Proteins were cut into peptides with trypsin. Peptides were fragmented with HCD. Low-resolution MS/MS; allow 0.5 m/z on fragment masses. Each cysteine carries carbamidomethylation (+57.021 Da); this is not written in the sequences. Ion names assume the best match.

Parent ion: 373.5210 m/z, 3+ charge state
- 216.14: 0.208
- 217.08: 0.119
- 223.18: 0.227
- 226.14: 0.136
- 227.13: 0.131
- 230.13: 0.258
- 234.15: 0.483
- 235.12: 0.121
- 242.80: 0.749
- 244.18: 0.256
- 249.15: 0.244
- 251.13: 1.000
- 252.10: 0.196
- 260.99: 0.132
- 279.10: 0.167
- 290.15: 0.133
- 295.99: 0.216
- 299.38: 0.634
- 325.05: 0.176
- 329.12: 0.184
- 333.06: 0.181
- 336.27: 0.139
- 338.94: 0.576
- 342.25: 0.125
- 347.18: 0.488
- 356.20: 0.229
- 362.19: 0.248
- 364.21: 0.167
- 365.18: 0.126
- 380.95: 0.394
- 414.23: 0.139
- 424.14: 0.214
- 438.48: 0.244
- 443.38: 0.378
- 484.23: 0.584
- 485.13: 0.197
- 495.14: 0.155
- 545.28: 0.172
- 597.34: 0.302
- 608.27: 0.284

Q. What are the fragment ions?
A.
y2: 234.15
y3: 347.18
y4: 484.23
y4^2: 242.80
y5: 597.34
y5^2: 299.38
y6^2: 380.95
y7^2: 438.48
b7^2: 443.38
y2-H2O or a2: 216.14
y4 isotope: 485.13

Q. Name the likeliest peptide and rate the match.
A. NEDYIHLSK [0.99]